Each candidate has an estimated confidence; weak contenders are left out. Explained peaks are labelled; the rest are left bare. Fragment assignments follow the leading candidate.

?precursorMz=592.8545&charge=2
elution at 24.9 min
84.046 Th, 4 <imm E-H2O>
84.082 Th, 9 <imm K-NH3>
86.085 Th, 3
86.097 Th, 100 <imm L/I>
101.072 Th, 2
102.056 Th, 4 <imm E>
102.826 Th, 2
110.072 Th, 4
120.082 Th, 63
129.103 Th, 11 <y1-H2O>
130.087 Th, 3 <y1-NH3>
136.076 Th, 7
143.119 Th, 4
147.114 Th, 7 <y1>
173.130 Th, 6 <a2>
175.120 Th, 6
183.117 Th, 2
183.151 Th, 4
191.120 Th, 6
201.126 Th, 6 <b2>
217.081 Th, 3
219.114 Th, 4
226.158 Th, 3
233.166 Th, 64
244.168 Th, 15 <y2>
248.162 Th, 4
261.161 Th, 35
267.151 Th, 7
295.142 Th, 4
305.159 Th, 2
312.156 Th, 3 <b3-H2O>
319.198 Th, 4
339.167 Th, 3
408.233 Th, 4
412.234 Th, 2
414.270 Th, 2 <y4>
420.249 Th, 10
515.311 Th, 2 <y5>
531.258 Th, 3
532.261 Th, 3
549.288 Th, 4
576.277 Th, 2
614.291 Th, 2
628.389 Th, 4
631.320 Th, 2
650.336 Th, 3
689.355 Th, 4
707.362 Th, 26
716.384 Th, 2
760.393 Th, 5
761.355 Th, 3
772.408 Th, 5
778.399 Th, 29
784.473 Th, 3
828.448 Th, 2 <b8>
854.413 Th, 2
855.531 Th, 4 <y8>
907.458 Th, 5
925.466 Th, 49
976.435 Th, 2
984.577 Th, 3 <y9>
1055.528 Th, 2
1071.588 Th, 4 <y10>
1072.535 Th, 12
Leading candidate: ISEAK(fo)LTGIPK
Est. probability: 75%

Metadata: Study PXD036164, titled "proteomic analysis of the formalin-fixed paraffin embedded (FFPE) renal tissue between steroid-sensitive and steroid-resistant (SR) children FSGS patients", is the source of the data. Organism: Homo sapiens. Experimental condition: material: kidney biopsy, formalin-fixed paraffin-embedded; clinical group: focal segmental glomerulosclerosis (children). The digest was prepared with trypsin. Peptides were fragmented with HCD and the spectra were recorded on Q Exactive HF.